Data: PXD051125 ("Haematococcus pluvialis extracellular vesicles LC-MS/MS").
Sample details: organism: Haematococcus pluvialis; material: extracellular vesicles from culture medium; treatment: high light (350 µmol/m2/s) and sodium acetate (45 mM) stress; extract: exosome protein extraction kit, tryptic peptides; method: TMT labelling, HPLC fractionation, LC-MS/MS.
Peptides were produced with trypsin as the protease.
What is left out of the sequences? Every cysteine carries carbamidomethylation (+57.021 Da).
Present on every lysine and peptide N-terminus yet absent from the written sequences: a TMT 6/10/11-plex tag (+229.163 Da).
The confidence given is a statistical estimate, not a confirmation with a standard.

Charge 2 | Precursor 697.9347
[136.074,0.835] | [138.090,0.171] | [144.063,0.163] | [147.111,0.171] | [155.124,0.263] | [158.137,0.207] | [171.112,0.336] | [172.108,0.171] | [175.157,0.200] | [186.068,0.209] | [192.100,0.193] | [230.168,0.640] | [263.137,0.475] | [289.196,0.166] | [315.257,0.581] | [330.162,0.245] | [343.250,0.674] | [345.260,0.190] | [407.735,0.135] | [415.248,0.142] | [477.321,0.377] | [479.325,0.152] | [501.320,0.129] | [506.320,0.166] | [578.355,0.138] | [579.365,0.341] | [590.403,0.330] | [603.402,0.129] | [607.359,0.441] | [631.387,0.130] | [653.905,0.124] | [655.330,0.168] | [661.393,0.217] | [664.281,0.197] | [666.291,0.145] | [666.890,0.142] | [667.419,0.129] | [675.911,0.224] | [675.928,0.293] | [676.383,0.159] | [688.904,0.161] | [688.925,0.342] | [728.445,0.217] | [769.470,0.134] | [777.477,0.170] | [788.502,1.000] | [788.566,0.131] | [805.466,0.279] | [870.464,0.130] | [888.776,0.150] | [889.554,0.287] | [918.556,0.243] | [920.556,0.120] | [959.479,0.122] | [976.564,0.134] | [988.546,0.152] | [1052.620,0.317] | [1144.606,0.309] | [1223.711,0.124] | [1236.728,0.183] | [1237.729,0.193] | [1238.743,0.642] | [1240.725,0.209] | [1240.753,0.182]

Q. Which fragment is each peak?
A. 136.074: imm Y; 230.168: cleaved tag; 315.257: a1; 343.250: b1; 477.321: y2; 506.320: b2; 579.365: a3; 590.403: y3; 607.359: b3; 688.925: precursor-H2O++; 788.502: y5; 805.466: b5; 889.554: y6; 918.556: b6; 1052.620: y7

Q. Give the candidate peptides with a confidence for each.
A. LYTPTLTK 95%

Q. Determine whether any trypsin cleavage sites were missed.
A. None were missed.

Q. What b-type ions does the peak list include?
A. b1, b2, b3, b5 and b6.

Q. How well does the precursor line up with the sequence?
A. Calculated m/z 697.9366 implies an error of -2.7 ppm.

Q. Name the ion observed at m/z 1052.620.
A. m/z 1052.620 is identified as y7, representing the last 7 residues (YTPTLTK), charge 1+.